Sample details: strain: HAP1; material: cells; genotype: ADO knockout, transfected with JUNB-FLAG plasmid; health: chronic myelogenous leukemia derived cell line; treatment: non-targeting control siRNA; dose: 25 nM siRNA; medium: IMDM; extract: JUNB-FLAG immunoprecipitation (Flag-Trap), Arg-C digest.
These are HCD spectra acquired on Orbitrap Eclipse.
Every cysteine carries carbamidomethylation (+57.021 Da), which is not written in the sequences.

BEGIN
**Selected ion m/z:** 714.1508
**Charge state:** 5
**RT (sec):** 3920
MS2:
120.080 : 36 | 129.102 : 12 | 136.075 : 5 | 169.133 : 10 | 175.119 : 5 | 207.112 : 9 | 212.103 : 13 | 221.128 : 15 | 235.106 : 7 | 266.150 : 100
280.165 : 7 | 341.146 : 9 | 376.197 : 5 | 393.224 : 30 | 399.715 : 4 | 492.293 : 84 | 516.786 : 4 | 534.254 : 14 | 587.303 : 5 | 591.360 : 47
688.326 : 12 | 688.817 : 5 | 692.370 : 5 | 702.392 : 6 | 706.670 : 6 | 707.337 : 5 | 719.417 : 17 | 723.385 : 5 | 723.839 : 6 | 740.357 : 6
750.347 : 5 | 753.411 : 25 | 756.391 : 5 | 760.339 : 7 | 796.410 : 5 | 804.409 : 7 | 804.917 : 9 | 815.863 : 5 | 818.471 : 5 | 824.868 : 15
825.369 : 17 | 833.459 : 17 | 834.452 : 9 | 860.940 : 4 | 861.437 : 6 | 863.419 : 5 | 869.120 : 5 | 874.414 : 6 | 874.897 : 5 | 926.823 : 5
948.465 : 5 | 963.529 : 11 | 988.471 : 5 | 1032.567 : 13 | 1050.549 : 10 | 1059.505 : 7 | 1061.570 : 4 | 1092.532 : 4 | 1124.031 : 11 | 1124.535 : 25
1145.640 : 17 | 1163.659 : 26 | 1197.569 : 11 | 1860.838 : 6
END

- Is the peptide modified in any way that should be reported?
  Yes. Reportable: oxidation on M4.

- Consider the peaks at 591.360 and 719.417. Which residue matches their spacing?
  It works out to 128.057, which fits glutamine (Q) (residue mass 128.059).

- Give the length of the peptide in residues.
  Number of residues: 30.

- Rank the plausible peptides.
  FSQM(+15.99)LHPIFEEASDVIKEEFPNENQVVFAR - 99%

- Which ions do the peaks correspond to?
  120.080 Imm-F
175.119 y1
207.112 a2
212.103 internal PN
235.106 b2
341.146 internal PNE
376.197 y3-NH3
393.224 y3
492.293 y4
534.254 internal KEEF
587.303 y10++
591.360 y5
688.326 b11++
702.392 y6-NH3
706.670 b18+++
719.417 y6
723.839 b12++
760.339 b6
815.863 b14-H2O++
824.868 b14++
825.369 b14++ iso1
833.459 y7
1059.505 b18++
1124.031 b19++
1124.535 b19++ iso1
1197.569 b20++

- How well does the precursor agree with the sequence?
  Calc. m/z 714.1510, error -0.3 ppm.

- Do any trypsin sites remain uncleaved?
  1: after K17.

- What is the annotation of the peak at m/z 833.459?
  m/z 833.459, ion y7, the last 7 residues (NQVVFAR), charge 1+.